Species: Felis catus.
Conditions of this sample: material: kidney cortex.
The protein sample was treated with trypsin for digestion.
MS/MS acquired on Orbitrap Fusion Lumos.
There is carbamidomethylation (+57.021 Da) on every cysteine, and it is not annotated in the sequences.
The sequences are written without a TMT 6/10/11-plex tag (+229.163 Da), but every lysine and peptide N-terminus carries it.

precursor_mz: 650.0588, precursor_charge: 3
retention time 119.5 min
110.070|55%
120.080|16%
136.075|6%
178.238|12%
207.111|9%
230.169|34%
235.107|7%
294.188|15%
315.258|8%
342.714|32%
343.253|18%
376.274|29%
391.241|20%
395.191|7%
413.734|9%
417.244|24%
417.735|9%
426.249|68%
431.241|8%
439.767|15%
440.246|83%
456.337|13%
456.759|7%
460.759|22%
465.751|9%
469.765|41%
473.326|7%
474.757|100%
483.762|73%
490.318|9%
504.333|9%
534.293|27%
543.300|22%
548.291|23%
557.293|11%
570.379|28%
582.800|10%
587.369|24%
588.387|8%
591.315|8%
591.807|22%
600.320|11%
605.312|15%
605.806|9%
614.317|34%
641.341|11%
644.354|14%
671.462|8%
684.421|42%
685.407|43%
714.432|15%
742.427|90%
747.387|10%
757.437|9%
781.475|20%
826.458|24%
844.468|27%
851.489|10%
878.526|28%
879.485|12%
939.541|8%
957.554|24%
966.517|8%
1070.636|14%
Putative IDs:
1) AAGTGGLSLLPPPPGGK | very high
Monoisotopic mass: 1947.1559 Da | Mass error: -0.7 ppm | Intensity explained: 27% | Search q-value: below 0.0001 | Source protein: Adaptin ear-binding coat-associated protein 1 (NECAP1, A0ABI7Y0W4) | Species: Felis catus | Precursor neutral mass: 1947.155 Da | Order not shown by the fragments: A1-G6
Fragment matches: 230.169 (cleaved tag); 294.188 (y(4)^2); 342.714 (y(5)^2); 376.274 (y(1)); 391.241 (y(6)^2); 439.767 (y(7)^2); 490.318 (y(3)); 587.369 (y(4)); 644.354 (b(6)); 684.421 (y(5)); 757.437 (b(7)); 781.475 (y(6)); 826.458 (b(8)-H2O); 844.468 (b(8)); 878.526 (y(7)); 939.541 (b(9)-H2O); 957.554 (b(9)); 1070.636 (b(10))